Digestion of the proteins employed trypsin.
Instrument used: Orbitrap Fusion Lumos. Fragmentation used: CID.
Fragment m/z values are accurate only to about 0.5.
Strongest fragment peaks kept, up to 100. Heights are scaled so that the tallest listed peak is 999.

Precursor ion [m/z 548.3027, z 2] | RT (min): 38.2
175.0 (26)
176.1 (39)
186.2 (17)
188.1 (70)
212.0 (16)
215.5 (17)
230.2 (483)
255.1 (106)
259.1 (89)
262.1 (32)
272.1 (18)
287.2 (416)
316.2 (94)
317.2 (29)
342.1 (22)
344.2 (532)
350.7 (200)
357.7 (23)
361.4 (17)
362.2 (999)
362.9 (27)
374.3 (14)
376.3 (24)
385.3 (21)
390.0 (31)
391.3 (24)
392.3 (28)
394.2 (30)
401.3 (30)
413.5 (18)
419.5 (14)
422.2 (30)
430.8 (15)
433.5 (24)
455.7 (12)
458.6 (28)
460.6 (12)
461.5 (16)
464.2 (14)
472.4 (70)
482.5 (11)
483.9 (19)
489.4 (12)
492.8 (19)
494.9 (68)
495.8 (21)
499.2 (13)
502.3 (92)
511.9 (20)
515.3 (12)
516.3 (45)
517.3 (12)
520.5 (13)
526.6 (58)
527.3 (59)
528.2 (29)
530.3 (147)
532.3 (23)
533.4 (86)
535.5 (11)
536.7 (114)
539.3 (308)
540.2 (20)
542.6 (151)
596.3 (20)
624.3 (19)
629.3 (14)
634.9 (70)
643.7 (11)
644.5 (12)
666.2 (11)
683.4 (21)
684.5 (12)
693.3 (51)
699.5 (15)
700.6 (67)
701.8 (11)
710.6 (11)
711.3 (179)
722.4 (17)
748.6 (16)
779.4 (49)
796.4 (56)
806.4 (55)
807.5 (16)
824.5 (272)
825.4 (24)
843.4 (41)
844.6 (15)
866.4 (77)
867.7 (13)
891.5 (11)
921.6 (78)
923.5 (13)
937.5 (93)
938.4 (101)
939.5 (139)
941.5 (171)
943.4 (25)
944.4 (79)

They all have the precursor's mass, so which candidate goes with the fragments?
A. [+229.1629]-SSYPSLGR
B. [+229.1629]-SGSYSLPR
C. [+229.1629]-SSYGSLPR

Choice B ([+229.1629]-SGSYSLPR). Matches among the b and y ions: 5 for A, 16 for B and 11 for C.

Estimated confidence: 0.99
Fragment annotation: parent-H2O++ = 539.3; b6 = 824.5; b5 = 711.3; y2-NH3 = 255.1; b7 = 921.6; y4 = 472.4; b6-H2O = 806.4; b5-H2O = 693.3; y7 = 779.4; y1 = 175.0; b6 isotope = 825.4; y3 = 385.3; b6-H2O isotope = 807.5